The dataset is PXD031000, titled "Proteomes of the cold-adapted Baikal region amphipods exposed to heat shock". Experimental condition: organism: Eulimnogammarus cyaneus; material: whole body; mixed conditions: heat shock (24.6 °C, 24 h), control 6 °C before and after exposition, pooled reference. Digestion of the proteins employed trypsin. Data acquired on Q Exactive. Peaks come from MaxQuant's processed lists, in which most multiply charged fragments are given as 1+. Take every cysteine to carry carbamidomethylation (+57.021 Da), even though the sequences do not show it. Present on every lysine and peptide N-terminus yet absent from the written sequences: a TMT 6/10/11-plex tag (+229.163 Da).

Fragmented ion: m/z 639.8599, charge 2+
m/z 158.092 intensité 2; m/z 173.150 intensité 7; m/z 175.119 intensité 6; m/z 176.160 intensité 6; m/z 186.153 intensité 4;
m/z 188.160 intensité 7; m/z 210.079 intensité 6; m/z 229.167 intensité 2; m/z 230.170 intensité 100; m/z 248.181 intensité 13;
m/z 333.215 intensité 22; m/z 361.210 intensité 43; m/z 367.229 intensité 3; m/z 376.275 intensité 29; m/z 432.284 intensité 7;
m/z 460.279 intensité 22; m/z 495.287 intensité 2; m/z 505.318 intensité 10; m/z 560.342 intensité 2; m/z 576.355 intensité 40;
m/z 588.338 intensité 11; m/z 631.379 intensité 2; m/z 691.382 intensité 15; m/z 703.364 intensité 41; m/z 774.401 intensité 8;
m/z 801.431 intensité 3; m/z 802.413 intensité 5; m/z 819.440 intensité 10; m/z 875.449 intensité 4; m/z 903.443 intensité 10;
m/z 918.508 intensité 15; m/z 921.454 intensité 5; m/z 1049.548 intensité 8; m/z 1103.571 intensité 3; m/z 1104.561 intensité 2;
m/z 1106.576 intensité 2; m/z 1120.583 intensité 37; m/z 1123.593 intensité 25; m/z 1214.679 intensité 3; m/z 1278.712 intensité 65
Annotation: 376.275 -> y1 +K; 505.318 -> y2 +E; 576.355 -> y3 +A; 691.382 -> y4 +D; 819.440 -> y5 +Q; 918.508 -> y6 +V; 361.210 -> b1 +M; 460.279 -> b2 +V; 588.338 -> b3 +Q; 703.364 -> b4 +D; 774.401 -> b5 +A; 903.443 -> b6 +E; 801.431 -> y5-H2O; 802.413 -> y5-NH3; 333.215 -> a1; 432.284 -> a2; 560.342 -> a3; 875.449 -> a6; 1278.712 -> parent; 230.170 -> whole tag
Candidate: MVQDAEK
Confidence: very strong
Modified residues: only the fixed ones
Elemental formula: C49[13C]8H97N11[15N]2O17S
Theoretical neutral mass: 1277.7055 Da
Mass error: -0.2 ppm
Matched intensity: 76%
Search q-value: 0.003
Observed mass: 1277.705 Da